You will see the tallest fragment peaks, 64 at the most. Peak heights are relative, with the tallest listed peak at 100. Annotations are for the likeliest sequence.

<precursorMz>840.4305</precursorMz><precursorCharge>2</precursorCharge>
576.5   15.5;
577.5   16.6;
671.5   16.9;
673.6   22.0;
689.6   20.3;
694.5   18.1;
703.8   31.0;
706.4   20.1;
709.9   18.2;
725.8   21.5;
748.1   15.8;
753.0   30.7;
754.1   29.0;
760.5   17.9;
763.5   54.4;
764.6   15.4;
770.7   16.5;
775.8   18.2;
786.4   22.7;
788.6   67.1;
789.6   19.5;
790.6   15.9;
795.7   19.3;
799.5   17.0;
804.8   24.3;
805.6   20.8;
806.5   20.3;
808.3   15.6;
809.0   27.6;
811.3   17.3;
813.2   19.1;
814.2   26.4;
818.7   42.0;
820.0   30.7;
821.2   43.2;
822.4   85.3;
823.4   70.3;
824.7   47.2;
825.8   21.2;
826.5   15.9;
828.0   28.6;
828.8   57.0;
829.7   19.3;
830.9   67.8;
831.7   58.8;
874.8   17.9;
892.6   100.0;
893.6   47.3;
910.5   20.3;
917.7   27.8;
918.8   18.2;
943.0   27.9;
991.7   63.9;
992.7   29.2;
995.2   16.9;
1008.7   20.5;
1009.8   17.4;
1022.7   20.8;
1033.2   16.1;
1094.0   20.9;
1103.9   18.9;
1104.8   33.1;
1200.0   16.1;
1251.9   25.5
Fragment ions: b5 (576.5); y7 (577.5); b6-H2O (671.5); b6 (689.6); y8 (706.4); y9 (763.5); y9 13C (764.6); b7-H2O (770.7); b7 (788.6); b7 13C (789.6); y10 (892.6); y10 13C (893.6); b8 (917.7); b8 13C (918.8); y11 (991.7); y11 13C (992.7); y12 (1104.8); y13 (1251.9)
Best hit: VSEIFIVEGESAGGSAK
Probability: 99%
Close rivals: none in contention
Error: +3.0 ppm
Cleavages seen: 7 of 16
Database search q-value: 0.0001
Measured neutral mass: 1678.846 Da
Order taken from the database: V1-I4, S11-K17

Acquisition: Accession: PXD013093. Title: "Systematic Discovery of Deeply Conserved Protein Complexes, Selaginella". Sampled organism(s): Selaginella moellendorffii. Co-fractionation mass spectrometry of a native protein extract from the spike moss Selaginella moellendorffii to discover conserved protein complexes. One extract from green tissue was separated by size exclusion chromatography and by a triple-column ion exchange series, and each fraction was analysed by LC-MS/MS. The sample: run type: fraction series; material: green tissue; extract: native protein extract, size exclusion chromatography; fraction: SEC fraction 20. The proteins were cleaved with trypsin. MS/MS acquired on Orbitrap Fusion Lumos. Low-resolution MS/MS; allow 0.5 m/z on fragment masses.